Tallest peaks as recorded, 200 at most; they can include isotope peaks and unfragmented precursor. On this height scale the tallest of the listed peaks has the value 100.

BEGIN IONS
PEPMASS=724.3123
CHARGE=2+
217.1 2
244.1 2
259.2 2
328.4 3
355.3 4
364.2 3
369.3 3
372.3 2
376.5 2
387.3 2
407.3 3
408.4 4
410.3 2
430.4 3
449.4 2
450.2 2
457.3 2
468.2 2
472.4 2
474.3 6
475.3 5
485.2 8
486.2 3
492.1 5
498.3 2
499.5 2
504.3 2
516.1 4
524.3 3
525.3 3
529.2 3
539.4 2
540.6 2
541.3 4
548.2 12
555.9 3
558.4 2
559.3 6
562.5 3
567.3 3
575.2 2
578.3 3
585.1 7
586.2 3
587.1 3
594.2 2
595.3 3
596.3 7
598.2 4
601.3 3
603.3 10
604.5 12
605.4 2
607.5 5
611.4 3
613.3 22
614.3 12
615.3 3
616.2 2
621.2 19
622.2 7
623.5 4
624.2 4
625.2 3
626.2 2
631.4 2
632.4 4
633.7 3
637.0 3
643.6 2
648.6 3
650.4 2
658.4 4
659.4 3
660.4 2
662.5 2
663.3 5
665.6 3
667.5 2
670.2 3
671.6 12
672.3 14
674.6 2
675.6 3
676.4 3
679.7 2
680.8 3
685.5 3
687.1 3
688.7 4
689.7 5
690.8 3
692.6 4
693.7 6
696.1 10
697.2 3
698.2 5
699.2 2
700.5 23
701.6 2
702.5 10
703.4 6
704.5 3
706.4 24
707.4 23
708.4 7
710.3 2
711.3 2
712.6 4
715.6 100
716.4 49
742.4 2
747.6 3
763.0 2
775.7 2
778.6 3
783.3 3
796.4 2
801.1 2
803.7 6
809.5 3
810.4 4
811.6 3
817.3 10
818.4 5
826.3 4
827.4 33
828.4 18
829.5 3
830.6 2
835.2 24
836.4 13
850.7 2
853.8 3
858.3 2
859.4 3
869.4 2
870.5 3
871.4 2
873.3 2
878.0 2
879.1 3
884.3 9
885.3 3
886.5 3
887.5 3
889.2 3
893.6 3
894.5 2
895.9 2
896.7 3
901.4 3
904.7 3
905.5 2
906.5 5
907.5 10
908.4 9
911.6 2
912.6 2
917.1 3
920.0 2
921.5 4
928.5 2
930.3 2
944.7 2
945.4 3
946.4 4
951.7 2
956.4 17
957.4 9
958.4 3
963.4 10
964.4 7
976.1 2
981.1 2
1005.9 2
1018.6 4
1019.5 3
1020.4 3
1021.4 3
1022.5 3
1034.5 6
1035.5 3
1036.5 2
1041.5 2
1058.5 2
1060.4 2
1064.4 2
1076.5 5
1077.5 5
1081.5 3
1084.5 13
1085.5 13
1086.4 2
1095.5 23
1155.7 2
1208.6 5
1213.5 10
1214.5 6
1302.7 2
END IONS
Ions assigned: 244.1 -> b3, 364.2 -> y3, 457.3 -> a5, 485.2 -> b5, 486.2 -> b5 iso1, 492.1 -> y4, 596.3 -> b6-NH3, 603.3 -> y5-H2O, 613.3 -> b6, 614.3 -> b6 iso1, 621.2 -> y5, 622.2 -> y5 iso1, 710.3 -> b7-H2O, 711.3 -> b7-NH3, 715.6 -> precursor-H2O^2, 817.3 -> y7-H2O, 827.4 -> b8, 828.4 -> b8 iso1, 835.2 -> y7, 836.4 -> y7 iso1, 956.4 -> b9, 957.4 -> b9 iso1, 963.4 -> y8, 964.4 -> y8 iso1, 1076.5 -> y9, 1077.5 -> y9 iso1, 1084.5 -> b10, 1213.5 -> b11, 1214.5 -> b11 iso1
Peptide call: GGEQLQDVEQEES (prob. 99%)
PTMs: none
Chemical formula: C57H90N16O28
Explained intensity: 35%
Bond coverage: 8 of 12
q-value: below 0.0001
Precursor neutral mass: 1446.610 Da

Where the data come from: The sample under study is from Magallana gigas. The protease used was trypsin. Fragment tolerance: 0.5 m/z.